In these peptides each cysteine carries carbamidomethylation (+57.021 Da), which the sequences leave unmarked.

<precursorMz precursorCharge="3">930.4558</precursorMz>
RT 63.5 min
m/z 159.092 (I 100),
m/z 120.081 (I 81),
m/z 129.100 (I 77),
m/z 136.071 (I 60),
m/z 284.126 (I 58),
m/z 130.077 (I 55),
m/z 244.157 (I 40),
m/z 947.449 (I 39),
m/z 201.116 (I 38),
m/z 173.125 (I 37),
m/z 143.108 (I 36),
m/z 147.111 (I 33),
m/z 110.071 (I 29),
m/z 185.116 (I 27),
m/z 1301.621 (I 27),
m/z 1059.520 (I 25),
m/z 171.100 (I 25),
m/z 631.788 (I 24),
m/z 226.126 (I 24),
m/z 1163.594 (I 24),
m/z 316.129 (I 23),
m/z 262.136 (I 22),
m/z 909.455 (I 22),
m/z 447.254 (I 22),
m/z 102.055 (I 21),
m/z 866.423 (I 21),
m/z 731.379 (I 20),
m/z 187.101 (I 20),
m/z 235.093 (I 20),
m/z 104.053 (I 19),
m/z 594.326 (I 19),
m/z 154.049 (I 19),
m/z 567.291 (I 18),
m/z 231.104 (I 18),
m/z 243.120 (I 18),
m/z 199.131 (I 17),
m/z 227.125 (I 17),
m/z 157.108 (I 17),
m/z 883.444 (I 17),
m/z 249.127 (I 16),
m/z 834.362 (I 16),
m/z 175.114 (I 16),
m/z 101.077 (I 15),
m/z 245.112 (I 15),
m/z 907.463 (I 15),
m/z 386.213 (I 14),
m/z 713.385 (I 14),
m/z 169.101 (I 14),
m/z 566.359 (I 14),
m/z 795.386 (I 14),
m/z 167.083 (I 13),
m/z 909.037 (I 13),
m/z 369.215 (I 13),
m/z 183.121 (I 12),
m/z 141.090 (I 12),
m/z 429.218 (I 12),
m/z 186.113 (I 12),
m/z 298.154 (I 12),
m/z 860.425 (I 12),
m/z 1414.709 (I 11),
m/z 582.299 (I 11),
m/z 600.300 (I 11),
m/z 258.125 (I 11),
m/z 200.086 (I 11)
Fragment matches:
ion	m/z
y1 +K	147.111
y2 +D	262.136
y4 +GK	447.254
y5 +F	594.326
y6 +H	731.379
y7 +E	860.425
y9 +AQ	1059.520
y11 +NQ	1301.621
y12 +L	1414.709
b8	834.362
b9 +I	947.449
b11^2 +WE	631.788
y1-H2O	129.100
y2-NH3	245.112
y6-H2O	713.385
b9-CH4SO	883.444
Imm-E	102.055
Imm-M	104.053
Imm-H	110.071
Imm-F	120.081
Imm-W	159.092
Peptide call: SM[Oxidation]GGKEDLIWELLNQAQEHFGKDK (0.99)
Modified residues: oxidation on M2; Molecular formula: C122H189N33O40S; Error: -1.2 ppm; Explained intensity: 41%; Backbone bonds with an ion: 12 of 23; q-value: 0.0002; From protein: Serotransferrin (TF, P02787); Residues: 274-297; Order not fixed by the main ion series: S1-L8, W10-E11, N14-Q15, A16-Q17, G21-K22

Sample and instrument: Species listed for the study: Homo sapiens and Mycobacterium tuberculosis H37Rv. Sample details: material: exhaled breath condensate; extract: total protein, trypsin digest. The digesting enzyme was trypsin. Instrument of acquisition: Q Exactive HF-X.